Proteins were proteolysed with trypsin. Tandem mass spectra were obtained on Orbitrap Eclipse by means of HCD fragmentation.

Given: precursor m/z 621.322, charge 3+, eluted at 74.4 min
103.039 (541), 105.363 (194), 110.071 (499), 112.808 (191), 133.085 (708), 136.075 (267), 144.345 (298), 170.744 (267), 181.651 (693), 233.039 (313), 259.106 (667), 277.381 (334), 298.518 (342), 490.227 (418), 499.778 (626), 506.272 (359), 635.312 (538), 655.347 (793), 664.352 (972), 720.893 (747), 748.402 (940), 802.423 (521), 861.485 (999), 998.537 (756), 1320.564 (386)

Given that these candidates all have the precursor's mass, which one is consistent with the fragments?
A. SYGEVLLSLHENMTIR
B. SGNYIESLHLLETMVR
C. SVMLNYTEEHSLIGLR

SGNYIESLHLLETMVR, labeled B. Matches (b and y ions) = 0 for A, 10 for B and 0 for C.

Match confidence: high, 99%
Ions assigned:
506.272,y(4)+
635.312,y(5)+
748.402,y(6)+
861.485,y(7)+
998.537,y(8)+
499.778,y(8)++
664.352,y(11)++
720.893,y(12)++
802.423,y(13)++
259.106,b(3)+
655.347,y(11)-H2O++
110.071,H immonium
136.075,Y immonium